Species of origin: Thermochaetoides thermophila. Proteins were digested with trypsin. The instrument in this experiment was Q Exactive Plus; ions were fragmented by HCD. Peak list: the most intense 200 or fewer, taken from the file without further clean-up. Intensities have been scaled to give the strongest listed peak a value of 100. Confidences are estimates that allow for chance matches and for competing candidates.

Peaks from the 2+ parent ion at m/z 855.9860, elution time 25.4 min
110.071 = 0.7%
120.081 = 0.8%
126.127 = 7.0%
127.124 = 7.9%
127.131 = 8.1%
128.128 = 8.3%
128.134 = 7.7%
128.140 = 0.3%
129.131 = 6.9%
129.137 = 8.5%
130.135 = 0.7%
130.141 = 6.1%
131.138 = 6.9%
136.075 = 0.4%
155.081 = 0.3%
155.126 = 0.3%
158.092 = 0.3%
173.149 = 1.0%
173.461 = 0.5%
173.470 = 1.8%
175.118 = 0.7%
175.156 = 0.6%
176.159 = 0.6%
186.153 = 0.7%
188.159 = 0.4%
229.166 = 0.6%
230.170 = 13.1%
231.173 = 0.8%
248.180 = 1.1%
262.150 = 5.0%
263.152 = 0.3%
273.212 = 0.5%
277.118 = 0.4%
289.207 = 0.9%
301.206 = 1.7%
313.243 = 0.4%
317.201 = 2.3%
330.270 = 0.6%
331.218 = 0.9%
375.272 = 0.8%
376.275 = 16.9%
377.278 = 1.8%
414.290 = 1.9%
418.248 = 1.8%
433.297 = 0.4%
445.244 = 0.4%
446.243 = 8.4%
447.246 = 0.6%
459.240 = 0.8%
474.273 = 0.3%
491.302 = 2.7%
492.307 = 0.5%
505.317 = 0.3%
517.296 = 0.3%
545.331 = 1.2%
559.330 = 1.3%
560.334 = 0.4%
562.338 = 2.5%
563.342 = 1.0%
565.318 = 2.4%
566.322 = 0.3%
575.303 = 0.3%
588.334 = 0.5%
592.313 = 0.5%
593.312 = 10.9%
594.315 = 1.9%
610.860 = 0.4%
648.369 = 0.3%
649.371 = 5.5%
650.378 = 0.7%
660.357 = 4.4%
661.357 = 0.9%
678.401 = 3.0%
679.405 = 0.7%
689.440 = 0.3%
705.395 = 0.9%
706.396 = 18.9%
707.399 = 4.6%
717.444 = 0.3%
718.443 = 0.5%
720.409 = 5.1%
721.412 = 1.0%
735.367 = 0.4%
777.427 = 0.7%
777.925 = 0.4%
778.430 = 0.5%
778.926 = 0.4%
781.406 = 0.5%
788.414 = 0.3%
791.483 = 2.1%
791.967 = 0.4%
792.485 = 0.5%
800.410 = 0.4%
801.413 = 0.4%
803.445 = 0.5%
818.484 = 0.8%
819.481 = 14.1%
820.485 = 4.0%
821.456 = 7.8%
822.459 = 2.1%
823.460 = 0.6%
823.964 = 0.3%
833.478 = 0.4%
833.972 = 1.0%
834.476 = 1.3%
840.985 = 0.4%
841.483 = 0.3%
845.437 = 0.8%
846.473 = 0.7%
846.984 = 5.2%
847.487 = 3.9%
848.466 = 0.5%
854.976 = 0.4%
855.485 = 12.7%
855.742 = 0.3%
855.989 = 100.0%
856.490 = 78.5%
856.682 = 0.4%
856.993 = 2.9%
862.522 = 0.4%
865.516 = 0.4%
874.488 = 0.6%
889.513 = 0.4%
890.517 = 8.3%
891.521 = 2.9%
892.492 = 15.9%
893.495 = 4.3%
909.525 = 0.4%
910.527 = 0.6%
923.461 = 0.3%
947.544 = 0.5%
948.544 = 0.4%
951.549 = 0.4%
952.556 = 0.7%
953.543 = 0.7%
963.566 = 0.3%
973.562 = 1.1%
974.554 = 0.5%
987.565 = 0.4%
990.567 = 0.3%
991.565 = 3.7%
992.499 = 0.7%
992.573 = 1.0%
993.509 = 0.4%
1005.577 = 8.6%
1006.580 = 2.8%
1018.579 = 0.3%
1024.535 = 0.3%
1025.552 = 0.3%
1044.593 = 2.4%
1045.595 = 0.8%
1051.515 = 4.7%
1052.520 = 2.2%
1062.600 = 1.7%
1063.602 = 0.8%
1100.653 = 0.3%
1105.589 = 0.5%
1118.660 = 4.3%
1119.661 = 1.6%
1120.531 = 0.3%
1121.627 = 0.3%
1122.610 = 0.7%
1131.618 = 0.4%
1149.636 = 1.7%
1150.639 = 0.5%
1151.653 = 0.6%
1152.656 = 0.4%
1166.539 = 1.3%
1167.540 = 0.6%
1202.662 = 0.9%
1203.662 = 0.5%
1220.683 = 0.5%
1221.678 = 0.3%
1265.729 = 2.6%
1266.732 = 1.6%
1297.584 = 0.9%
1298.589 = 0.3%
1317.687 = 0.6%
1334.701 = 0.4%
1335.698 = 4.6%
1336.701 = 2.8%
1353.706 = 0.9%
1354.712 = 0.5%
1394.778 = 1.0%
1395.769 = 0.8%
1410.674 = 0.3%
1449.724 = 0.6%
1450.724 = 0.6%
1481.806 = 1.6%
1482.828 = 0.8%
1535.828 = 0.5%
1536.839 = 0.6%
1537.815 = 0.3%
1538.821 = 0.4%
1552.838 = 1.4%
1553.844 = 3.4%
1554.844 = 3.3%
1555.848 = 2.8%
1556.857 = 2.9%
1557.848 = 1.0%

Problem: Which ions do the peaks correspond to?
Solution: [(120.081, "immonium F"), (126.127, "tag reporter"), (127.124, "tag reporter"), (127.131, "tag reporter"), (128.128, "tag reporter"), (128.134, "tag reporter"), (128.140, "tag reporter"), (129.131, "tag reporter"), (129.137, "tag reporter"), (130.135, "tag reporter"), (130.141, "tag reporter"), (131.138, "tag reporter"), (230.170, "cleaved tag"), (231.173, "cleaved tag iso1"), (277.118, "internal-EF"), (289.207, "a1"), (317.201, "b1"), (376.275, "y1"), (377.278, "y1 iso1"), (418.248, "a2"), (446.243, "b2"), (447.246, "b2 iso1"), (474.273, "y2-NH3"), (491.302, "y2"), (492.307, "y2 iso1"), (562.338, "y3"), (563.342, "y3 iso1"), (565.318, "a3"), (566.322, "a3 iso1"), (575.303, "b3-H2O"), (593.312, "b3"), (594.315, "b3 iso1"), (649.371, "y4"), (650.378, "y4 iso1"), (678.401, "a4"), (679.405, "a4 iso1"), (706.396, "b4"), (707.399, "b4 iso1"), (720.409, "y5"), (721.412, "y5 iso1"), (791.483, "a5"), (792.485, "a5 iso1"), (803.445, "y6-H2O"), (819.481, "b5"), (820.485, "b5 iso1"), (821.456, "y6"), (822.459, "y6 iso1"), (823.460, "y6 iso2"), (846.984, "p-H2O++"), (847.487, "p-H2O++ iso1"), (855.989, "p++"), (856.490, "p++ iso1"), (856.993, "p++ iso2"), (862.522, "a6"), (874.488, "y7-H2O"), (890.517, "b6"), (891.521, "b6 iso1"), (892.492, "y7"), (893.495, "y7 iso1"), (963.566, "a7"), (973.562, "b7-H2O"), (987.565, "y8-H2O"), (991.565, "b7"), (992.573, "b7 iso1"), (1005.577, "y8"), (1006.580, "y8 iso1"), (1044.593, "b8-H2O"), (1045.595, "b8-H2O iso1"), (1062.600, "b8"), (1063.602, "b8 iso1"), (1100.653, "y9-H2O"), (1118.660, "y9"), (1119.661, "y9 iso1"), (1131.618, "b9-H2O"), (1149.636, "b9"), (1150.639, "b9 iso1"), (1202.662, "b10-H2O"), (1203.662, "b10-H2O iso1"), (1265.729, "y10"), (1266.732, "y10 iso1"), (1317.687, "b11-H2O"), (1335.698, "b11"), (1336.701, "b11 iso1"), (1394.778, "y11")]

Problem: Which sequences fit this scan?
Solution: [TMT6plex]-SEFLIATASADK[TMT6plex]
Confidence in the match: firm

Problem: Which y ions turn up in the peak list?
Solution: y1, y2, y3, y4, y5, y6, y7, y8, y9, y10 and y11.

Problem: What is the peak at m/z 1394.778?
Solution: That's y11 at m/z 1394.778, in other words the last 11 residues (EFLIATASADK), charge 1+.

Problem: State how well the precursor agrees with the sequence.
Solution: A theoretical m/z of 855.9875 puts the error at -1.8 ppm.